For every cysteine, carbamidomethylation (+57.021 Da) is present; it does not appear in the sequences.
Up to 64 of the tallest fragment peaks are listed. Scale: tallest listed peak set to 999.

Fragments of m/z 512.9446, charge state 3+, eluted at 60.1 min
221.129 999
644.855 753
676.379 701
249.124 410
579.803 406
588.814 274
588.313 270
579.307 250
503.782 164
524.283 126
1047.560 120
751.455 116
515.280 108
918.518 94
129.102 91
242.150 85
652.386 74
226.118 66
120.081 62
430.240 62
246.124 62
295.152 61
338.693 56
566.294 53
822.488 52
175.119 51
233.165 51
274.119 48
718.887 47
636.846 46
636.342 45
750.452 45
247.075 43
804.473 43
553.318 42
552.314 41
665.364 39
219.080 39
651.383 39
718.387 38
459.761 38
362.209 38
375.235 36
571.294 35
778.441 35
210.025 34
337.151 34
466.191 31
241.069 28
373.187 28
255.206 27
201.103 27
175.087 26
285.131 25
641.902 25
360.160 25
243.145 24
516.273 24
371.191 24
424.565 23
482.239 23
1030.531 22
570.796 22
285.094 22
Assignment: TFIQENKPGFSLR, 0.99
Modified residues: none; Molecular formula: C70H109N19O20; Theoretical neutral mass: 1535.8096 Da; Intensity explained: 76%; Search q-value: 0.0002; Precursor neutral mass: 1535.812 Da; Order not fixed by the main ion series: P8-F10, S11-L12
Interpreted peaks: {"imm(F)": 120.08, "y1": 175.12, "a2": 221.13, "int. IQ": 242.15, "int. NK": 243.15, "b2": 249.12, "y6(2+)": 338.69, "b3": 362.21, "int. IQE": 371.19, "y3": 375.24, "y11(3+)": 430.24, "y8(2+)": 459.76, "y9-H2O(2+)": 515.28, "y9(2+)": 524.28, "y10-H2O(2+)": 579.31, "y10-NH3(2+)": 579.80, "y10(2+)": 588.31, "y10(2+) isotope": 588.81, "y11-NH3(2+)": 636.34, "y11-NH3(2+) isotope": 636.85, "y11(2+)": 644.86, "y6": 676.38, "y12(2+)": 718.39, "y12(2+) isotope": 718.89, "y7": 804.47, "y8": 918.52, "y9-NH3": 1030.53, "y9": 1047.56}

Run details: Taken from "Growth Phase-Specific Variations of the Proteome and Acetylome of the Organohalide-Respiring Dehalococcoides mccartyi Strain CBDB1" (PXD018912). Source organism: Dehalococcoides mccartyi CBDB1. Urea lysis with freeze/thaw and sonication, DTT/IAA, trypsin digestion, C18 desalting; acetyl-lysine peptides enriched with PTMScan antibody beads; nanoLC C18 100 min gradient, Orbitrap Fusion or Q Exactive HF, HCD data-dependent acquisition. Sample conditions: strain: CBDB1; material: cells; medium: carbonate-buffered synthetic medium with acetate, hydrogen and 1,2,3-trichlorobenzene. Protease for the digest: trypsin.